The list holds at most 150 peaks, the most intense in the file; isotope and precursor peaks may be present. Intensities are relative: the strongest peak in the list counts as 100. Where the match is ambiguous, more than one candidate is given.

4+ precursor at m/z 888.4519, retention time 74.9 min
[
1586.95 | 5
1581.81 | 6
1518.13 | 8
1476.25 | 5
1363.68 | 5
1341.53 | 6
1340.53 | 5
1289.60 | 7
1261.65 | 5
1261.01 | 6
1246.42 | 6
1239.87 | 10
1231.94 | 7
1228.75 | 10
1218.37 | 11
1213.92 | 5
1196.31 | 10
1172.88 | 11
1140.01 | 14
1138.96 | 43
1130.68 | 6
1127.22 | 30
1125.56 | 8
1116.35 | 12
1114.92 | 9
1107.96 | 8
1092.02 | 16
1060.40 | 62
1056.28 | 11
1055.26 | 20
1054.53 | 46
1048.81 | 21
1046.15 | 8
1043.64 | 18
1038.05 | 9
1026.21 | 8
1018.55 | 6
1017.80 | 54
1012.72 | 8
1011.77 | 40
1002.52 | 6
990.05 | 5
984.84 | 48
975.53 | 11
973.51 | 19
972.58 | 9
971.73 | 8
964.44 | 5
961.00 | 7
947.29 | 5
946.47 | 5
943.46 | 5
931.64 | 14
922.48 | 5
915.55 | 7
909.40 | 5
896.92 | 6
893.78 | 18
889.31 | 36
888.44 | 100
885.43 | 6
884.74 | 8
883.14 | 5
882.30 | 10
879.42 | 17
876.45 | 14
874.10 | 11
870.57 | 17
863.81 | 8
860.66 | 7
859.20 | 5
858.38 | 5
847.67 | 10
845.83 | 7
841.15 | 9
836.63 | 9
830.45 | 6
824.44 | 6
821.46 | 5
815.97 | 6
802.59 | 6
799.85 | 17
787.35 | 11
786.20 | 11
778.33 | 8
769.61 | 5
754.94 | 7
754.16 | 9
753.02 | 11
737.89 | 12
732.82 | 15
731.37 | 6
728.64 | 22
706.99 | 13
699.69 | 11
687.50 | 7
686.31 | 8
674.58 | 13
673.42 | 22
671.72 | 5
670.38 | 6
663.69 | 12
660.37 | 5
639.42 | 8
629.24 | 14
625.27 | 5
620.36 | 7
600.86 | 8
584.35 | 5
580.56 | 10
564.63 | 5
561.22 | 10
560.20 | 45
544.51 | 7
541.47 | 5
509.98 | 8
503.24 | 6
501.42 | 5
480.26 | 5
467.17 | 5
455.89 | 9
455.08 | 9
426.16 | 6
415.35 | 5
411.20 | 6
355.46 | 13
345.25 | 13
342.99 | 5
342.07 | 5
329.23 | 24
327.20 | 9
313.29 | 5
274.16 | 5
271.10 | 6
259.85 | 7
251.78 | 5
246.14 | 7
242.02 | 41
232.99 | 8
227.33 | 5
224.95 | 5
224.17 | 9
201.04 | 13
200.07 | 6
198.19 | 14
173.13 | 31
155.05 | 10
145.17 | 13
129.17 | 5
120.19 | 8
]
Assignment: ATSIQVDASTVSDPEKFKQFQEAQNQLSGALGR, confident
Modified residues: none; Chemical formula: C152H244N44O54; Precursor error: +2.4 ppm; Matched intensity: 22%; Stretches of unproven order: A1-T2, S3-I4, D7-V11, P14-A23, N25-Q26, S28-A30, L31-R33
Explained peaks: 120.19 F immonium; 145.17 a2+; 173.13 b2+; 327.20 y3-H2O+; 345.25 y3+; 501.42 b5+; 560.20 y6+; 561.22 y6+ isotope; 673.42 y7+; 915.55 y9+; 984.84 y27+++; 1043.64 y10+; 1060.40 y29+++; 1127.22 y31+++; 1138.96 y20++; 1196.31 y21++; 1239.87 y22++; 1476.25 y27++

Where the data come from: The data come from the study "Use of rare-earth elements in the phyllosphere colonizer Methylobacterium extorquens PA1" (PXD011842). Sample species: Methylorubrum extorquens PA1. Experimental condition: strain: PA1; material: bacterial cells; setting: in planta (Arabidopsis thaliana phyllosphere). Proteins were digested with trypsin. Instrument = Orbitrap Fusion; fragmentation = HCD. Fragment tolerance: 0.5 m/z.